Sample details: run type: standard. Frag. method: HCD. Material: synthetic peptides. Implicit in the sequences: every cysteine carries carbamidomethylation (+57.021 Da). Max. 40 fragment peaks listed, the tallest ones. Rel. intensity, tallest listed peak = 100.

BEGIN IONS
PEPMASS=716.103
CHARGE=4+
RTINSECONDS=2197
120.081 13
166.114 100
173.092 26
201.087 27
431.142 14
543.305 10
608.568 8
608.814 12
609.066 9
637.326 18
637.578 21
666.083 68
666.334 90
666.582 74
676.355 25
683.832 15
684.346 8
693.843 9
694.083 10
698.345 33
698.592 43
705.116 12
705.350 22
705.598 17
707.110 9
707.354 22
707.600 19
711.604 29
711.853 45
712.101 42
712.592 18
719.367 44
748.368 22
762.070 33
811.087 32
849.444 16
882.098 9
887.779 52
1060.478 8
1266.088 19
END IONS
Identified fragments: 166.114 y2++, 543.305 y4, 748.368 y13++, 676.355 y17+++, 719.367 y18+++, 762.070 y19+++, 811.087 y20+++, 849.444 y21+++, 637.326 y21++++, 887.779 y22+++, 666.083 y22++++, 698.345 y23++++, 201.087 b2, 431.142 b4, 683.832 b11++, 1266.088 b22++, 173.092 a2, 711.604 p-H2O++++, 711.853 p-NH3++++, 120.081 imm(F), 637.578 y21++++ isotope, 666.334 y22++++ isotope, 666.582 y22++++ 2nd isotope, 698.592 y23++++ isotope, 712.101 p-NH3++++ isotope
Best hit: AEDDFKEYVLRPSYNGSFVTPDRR - 0.90
Mods: none
Neutral mass: 2860.383 Da
Order not fixed by the main ion series: Y8-R11, P12-T20, P21-D22